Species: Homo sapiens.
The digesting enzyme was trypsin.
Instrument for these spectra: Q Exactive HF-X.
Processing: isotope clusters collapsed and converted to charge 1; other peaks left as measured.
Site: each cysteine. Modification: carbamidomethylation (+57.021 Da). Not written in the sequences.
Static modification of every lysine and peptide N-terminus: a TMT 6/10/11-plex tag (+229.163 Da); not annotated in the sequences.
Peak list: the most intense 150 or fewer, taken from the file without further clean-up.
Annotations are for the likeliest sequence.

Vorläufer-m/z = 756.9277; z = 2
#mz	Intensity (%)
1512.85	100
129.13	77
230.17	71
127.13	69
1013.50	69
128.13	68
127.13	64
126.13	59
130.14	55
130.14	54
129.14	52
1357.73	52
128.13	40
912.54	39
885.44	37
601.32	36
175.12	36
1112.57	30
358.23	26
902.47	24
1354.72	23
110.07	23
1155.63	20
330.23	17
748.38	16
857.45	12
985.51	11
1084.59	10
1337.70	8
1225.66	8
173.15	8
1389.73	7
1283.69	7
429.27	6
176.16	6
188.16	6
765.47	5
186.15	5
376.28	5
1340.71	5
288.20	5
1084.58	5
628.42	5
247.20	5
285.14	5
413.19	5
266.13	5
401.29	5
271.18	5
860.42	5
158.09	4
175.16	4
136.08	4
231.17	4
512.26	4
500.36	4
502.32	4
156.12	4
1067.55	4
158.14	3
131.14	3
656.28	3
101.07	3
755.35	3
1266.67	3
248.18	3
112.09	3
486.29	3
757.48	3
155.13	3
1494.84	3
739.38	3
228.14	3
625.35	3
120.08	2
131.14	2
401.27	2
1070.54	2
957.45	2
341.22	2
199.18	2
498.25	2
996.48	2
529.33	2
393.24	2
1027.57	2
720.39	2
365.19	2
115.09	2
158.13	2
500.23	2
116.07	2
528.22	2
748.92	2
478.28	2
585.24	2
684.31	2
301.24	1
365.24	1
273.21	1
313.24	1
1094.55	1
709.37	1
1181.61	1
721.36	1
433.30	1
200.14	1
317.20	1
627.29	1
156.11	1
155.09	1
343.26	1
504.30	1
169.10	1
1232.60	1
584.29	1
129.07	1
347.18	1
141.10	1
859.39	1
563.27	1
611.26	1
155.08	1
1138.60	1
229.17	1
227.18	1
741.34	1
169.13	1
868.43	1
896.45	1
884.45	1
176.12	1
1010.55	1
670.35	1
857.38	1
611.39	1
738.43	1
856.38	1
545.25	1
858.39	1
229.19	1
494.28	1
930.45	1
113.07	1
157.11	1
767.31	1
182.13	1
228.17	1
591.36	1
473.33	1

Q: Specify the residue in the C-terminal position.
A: R, arginine.

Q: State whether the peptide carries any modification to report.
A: None.

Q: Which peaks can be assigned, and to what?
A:
Imm-Q 101.07
Imm-H 110.07
Imm-R-NH3 112.09
Imm-F 120.08
reporter 126.13
reporter 127.13
reporter 127.13
reporter 128.13
reporter 128.13
internal-AG 129.07
reporter 129.13
reporter 129.14
reporter 130.14
reporter 130.14
reporter 131.14
reporter 131.14
y1-H2O+ 157.11
y1-NH3+ 158.09
y1+ 175.12
y1+ M+1 176.12
internal-II-CO 199.18
internal-QV-CO 200.14
internal-II 227.18
internal-QV 228.14
whole tag 230.17
whole tag M+1 231.17
internal-HQ 266.13
y2-NH3+ 271.18
internal-FH 285.14
y2+ 288.20
a1+ 330.23
internal-QVI 341.22
b1+ 358.23
internal-HQV 365.19
a2+ 401.27
y3+ 401.29
internal-FHQ 413.19
b2+ 429.27
internal-HQVI 478.28
b3+ 486.29
b7-H2O++ 498.25
y4+ 500.36
internal-FHQV 512.26
internal-DFHQ 528.22
b4-NH3+ 584.29
b4+ 601.32
y5-NH3+ 611.39
y5+ 628.42
a5+ 720.39
b5+ 748.38
y6+ 765.47
a6+ 857.45
b6+ 885.44
y7+ 912.54
a7+ 985.51
b7-NH3+ 996.48
y8-NH3+ 1010.55
b7+ 1013.50
y8+ 1027.57
a8+ 1084.58
y9+ 1084.59
b8-H2O+ 1094.55
b8+ 1112.57
y10-NH3+ 1138.60
y10+ 1155.63
b9+ 1225.66
prec+ 1512.85

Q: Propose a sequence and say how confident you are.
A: QAGDFHQVIIR
Estimated probability: 99%

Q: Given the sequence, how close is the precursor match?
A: The expected m/z is 756.9279, making the error -0.2 ppm.

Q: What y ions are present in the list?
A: y1, y2, y3, y4, y5, y6, y7, y8, y9 and y10.

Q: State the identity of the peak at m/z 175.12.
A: m/z 175.12: y1+, the last residue (R), charge 1+.